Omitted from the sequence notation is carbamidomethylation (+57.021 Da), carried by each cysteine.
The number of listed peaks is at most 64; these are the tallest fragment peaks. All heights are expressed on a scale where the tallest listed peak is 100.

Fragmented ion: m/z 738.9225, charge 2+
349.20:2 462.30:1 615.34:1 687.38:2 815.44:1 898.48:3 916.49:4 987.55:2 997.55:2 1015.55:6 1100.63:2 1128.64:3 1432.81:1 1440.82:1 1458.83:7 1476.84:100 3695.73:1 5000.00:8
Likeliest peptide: RLQSTTQTVITTK (0.65); alternatively RIQSTTQTVITTK (0.35)
Neutral mass: 1475.830 Da
Fragment ions for the first candidate: y3 (349.20) | y4 (462.30) | b11 2+ (615.34) | b6 (687.38) | b7 (815.44) | b8-H2O (898.48) | b8 (916.49) | a9 (987.55) | b9-H2O (997.55) | b9 (1015.55) | b10 (1128.64) | p (1476.84)

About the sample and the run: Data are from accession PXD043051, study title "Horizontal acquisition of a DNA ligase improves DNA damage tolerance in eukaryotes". The sample comes from Adineta vaga. Recorded for this sample: material: whole animal soluble protein extract. Digestion was done with trypsin. Run on timsTOF Pro.